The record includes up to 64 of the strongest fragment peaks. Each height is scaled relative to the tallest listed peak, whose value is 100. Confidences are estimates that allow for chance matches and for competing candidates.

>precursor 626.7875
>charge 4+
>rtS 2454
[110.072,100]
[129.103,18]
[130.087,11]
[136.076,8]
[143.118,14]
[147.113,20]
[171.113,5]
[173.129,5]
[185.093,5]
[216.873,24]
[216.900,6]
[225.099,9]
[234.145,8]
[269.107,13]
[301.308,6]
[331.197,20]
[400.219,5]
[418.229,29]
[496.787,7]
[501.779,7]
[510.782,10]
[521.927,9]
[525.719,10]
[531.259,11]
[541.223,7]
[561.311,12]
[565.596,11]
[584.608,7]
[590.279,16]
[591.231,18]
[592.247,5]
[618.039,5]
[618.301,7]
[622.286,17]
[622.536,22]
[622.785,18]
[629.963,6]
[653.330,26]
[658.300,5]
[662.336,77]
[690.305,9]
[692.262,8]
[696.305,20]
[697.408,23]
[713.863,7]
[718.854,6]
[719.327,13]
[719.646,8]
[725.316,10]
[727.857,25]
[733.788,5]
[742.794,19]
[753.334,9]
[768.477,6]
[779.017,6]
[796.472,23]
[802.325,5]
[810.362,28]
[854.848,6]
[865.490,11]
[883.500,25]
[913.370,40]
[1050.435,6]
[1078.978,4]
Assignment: AVGRLEAVSHTSDMHCGYGDSPSK (very high, 99%)
Elemental formula: C103H162N32O37S2
Calculated mass: 2503.1220 Da
Precursor error: -0.4 ppm
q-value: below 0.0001
Stretches of unproven order: A1-V2, G3-A7, S12-D13, G19-D20
Peak identities: 110.072: H immonium, 662.336: b13++, 913.370: y9+, 418.229: y4+, 810.362: y8+, 653.330: b13-H2O++, 883.500: b9+, 727.857: b14++, 796.472: b8+, 697.408: b7+, 622.536: precursor-NH3++++, 331.197: y3+, 147.113: y1+, 696.305: b20+++, 742.794: y14++, 591.231: y11++, 622.785: precursor-NH3++++ isotope, 129.103: y1-H2O+, 622.286: precursor-H2O++++, 590.279: y6+, 143.118: a2+, 269.107: int(MH), 561.311: b11++, 130.087: y1-NH3+, 865.490: b9-H2O+, 531.259: b15+++, 565.596: b16+++, 525.719: y10++, 510.782: b10++, 725.316: b21+++, 225.099: int(SH), 753.334: y7+, 692.262: y13++, 234.145: y2+, 136.076: Y immonium, 584.608: b17+++, 501.779: b10-H2O++, 541.223: y15+++, 718.854: b14-H2O++, 1050.435: y10+, 768.477: a8+, 854.848: y16++, 185.093: int(SP), 802.325: y15-H2O++, 733.788: y14-H2O++, 171.113: b2+, 400.219: y4-H2O+

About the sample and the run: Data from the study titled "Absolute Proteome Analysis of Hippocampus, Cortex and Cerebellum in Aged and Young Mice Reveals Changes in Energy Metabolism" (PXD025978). The sample material stems from Mus musculus. Experimental condition: strain: C57BL/10J; extract: SDS lysate, MED FASP LysC and trypsin digest. Digestion protease: trypsin. MS2 spectra: HCD, acquired on Q Exactive HF.